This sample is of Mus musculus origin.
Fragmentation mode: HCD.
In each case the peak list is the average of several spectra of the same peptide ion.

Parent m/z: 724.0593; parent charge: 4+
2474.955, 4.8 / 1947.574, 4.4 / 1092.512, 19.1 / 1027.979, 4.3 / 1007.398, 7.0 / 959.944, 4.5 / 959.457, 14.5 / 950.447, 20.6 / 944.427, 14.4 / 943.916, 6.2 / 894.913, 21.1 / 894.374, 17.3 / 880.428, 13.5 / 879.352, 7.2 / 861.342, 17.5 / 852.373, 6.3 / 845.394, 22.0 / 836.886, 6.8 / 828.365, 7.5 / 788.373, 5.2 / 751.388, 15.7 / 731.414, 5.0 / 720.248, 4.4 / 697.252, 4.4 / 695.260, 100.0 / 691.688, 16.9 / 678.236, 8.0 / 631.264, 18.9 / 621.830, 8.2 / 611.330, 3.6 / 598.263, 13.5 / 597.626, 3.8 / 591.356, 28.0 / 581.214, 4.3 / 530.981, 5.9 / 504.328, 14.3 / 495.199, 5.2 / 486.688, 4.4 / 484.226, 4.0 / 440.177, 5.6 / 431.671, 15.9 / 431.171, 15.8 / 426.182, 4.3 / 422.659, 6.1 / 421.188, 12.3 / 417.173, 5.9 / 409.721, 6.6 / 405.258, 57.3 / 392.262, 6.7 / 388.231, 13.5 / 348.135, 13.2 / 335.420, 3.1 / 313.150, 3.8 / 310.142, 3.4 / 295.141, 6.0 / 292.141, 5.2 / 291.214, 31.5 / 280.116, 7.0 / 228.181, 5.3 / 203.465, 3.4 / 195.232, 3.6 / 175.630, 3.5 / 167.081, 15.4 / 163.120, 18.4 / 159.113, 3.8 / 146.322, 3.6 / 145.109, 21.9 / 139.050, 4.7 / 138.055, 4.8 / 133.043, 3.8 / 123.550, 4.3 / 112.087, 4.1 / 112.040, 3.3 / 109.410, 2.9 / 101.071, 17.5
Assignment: (+144.10)-M(+15.99)EC(+57.02)NPSQVNGSRNS(+79.97)PDEC(+57.02)SVNK(+144.10) (0.75) / (+144.10)-M(+15.99)EC(+57.02)NPSQVNGS(+79.97)RNSPDEC(+57.02)SVNK(+144.10) (0.20)
Too few site-determining ions to place the modification firmly.
Interpreted peaks under the best match: imm Q = 101.071 | imm R-NH3 = 112.087 | imm C(cam) = 133.043 | cleaved tag = 145.109 | y1 = 291.214 | b1 = 292.141 | PSQ-H2O internal = 295.141 | PSQ internal = 313.150 | y2-NH3 = 388.231 | y2 = 405.258 | b2 = 421.188 | y3 = 504.328 | b3 = 581.214 | y4 = 591.356 | b4-CH4SO = 631.264 | b4-NH3 = 678.236 | b4 = 695.260 | y5 = 751.388 | y13-H3PO4^2+ = 788.373 | y13-H2O^2+ = 828.365 | y14-H3PO4^2+ = 845.394 | b14-H3PO4^2+ = 852.373 | b6-H2O = 861.342 | b6 = 879.352 | y6 = 880.428 | y14^2+ = 894.374 | y15-H3PO4^2+ = 894.913 | y15^2+ = 943.916 | b7 = 1007.398 | y8 = 1092.512